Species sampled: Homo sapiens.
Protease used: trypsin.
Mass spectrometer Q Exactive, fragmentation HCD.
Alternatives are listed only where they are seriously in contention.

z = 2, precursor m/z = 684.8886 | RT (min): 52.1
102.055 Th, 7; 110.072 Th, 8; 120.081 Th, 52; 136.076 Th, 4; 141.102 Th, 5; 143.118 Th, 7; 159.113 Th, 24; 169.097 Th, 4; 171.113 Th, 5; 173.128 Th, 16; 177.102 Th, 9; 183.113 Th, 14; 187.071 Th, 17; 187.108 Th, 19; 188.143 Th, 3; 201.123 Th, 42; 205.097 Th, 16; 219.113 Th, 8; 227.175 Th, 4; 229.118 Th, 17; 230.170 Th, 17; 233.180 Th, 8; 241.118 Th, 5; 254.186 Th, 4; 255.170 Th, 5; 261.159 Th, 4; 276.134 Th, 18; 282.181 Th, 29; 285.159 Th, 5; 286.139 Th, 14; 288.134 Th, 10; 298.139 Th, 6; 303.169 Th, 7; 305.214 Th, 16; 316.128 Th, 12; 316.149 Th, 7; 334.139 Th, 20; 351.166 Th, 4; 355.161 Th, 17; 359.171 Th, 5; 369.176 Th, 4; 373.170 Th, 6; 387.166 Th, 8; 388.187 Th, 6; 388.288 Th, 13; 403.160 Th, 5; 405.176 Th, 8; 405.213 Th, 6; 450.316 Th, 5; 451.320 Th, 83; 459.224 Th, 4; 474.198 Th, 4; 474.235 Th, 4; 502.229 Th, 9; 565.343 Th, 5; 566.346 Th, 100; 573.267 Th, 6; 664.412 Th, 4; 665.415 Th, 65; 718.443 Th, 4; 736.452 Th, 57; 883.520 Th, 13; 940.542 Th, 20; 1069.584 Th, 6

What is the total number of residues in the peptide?
Its length is 10 residues.

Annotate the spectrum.
* 451.320 = y1 +K[TMTpro]
* 566.346 = y2 +D
* 665.415 = y3 +V
* 736.452 = y4 +A
* 883.520 = y5 +F
* 940.542 = y6 +G
* 1069.584 = y7 +E
* 201.123 = b2 +LS
* 718.443 = y4-H2O
* 183.113 = b2-H2O
* 282.181 = b3-H2O
* 173.128 = a2
* 143.118 = internal-AV-CO
* 159.113 = internal-SV-CO
* 169.097 = internal-SV-H2O
* 171.113 = internal-AV
* 177.102 = internal-GF-CO
* 187.071 = internal-EG
* 187.108 = internal-SV
* 205.097 = internal-GF
* 219.113 = internal-FA
* 229.118 = internal-VE
* 276.134 = internal-GFA
* 286.139 = internal-VEG
* 298.139 = internal-SVE-H2O
* 316.128 = internal-EGF-H2O
* 316.149 = internal-SVE
* 334.139 = internal-EGF
* 373.170 = internal-SVEG
* 405.176 = internal-EGFA
* 102.055 = imm. E
* 120.081 = imm. F
* 305.214 = cleaved tag

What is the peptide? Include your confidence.
- LSVEGFAVDK[TMTpro] (99%)

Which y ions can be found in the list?
y1, y2, y3, y4, y5, y6 and y7.

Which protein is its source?
Puromycin-sensitive aminopeptidase (NPEPPS, P55786), residues 854 to 863.

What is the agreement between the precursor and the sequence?
The calculated value is m/z 684.8883, and the resulting error is +0.4 ppm.

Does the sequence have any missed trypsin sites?
No.